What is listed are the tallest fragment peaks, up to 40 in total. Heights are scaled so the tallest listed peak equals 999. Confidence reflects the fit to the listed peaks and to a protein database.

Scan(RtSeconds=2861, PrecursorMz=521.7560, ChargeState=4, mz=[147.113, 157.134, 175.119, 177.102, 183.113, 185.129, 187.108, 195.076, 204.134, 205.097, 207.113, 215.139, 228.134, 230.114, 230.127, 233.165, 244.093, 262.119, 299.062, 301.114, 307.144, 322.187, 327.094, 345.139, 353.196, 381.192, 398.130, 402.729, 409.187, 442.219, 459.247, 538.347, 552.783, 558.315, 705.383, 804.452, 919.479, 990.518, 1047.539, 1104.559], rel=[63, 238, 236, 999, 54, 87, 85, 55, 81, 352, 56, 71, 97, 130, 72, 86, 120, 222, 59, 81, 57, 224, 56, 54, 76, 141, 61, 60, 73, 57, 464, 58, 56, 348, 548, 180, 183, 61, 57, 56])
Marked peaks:
175.119 y1
322.187 y2
459.247 y3
230.127 y3 2+
558.315 y4
705.383 y5
353.196 y5 2+
804.452 y6
402.729 y6 2+
919.479 y7
990.518 y8
1047.539 y9
1104.559 y10
552.783 y10 2+
205.097 b2
262.119 b3
409.187 b4
442.219 y3-NH3
177.102 a2
381.192 a4
215.139 IT internal
230.114 TQ internal
244.093 QD internal
301.114 GGAD internal
345.139 TQD internal
Interpretation: GFGFITQDNGGADVFVHFR
Posterior probability: 99%
Modifications: none
Monoisotopic mass: 2082.9912 Da
Precursor mass error: +1.8 ppm

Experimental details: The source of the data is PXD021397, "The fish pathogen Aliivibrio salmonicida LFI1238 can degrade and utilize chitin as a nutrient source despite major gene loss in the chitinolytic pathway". In terms of species, the sample is from Aliivibrio salmonicida LFI1238. Recorded for this sample: strain: LFI1238; medium: minimal medium with 1% beta-chitin as sole carbon source; time: mid-exponential phase. Digestion of the proteins employed trypsin. Instrument: Q Exactive; fragmentation: HCD.